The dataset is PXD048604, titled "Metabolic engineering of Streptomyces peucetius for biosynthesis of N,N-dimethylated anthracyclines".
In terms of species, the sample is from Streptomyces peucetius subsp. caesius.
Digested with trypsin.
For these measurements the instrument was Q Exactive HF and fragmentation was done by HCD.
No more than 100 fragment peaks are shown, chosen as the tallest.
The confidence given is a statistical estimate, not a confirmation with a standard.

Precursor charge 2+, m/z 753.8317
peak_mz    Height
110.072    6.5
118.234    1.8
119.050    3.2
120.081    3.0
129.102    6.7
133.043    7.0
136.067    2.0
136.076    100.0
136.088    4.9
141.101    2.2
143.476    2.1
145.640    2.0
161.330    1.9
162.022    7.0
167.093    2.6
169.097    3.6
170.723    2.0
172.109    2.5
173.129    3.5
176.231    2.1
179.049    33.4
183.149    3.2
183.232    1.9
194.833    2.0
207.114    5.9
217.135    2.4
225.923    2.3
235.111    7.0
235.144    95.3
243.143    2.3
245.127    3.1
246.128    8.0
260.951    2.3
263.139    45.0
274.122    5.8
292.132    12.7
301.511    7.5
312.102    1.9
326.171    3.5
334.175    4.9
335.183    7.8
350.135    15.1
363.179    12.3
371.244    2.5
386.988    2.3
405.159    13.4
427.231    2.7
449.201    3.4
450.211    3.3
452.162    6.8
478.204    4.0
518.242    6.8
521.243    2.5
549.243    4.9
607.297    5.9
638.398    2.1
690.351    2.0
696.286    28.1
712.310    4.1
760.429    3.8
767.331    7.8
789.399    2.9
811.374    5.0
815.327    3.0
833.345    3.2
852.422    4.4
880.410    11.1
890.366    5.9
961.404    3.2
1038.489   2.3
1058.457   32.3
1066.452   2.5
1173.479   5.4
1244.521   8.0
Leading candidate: VYADPAGHPFC[Carbamidomethyl]LC[Carbamidomethyl] (99%)
Mods: carbamidomethylation on C11 and carbamidomethylation on C13
Theoretical neutral mass: 1505.6432 Da
Mass error: +3.8 ppm
Share of listed intensity explained: 74%
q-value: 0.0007
Protein: VOC family protein (OGH68_13965, A0ABY6I6L4)
Position in protein: 109-121
Stretches of unproven order: V1-Y2, P9-F10
Ion assignments: 179.049 (y1+), 292.132 (y2+), 452.162 (y3+), 696.286 (y5+), 833.345 (y6+), 890.366 (y7+), 961.404 (y8+), 1058.457 (y9+), 1173.479 (y10+), 1244.521 (y11+), 263.139 (b2+), 334.175 (b3+), 449.201 (b4+), 811.374 (b8+), 274.122 (y2-H2O+), 245.127 (b2-H2O+), 235.144 (a2+), 141.101 (internal-PA-CO), 169.097 (internal-PA), 350.135 (internal-YAD), 363.179 (internal-PAGH), 405.159 (internal-PFC[Carbamidomethyl]), 518.242 (internal-PFC[Carbamidomethyl]L), 607.297 (internal-PAGHPF), 110.072 (immonium H), 120.081 (immonium F), 133.043 (immonium C(cam)), 136.076 (immonium Y)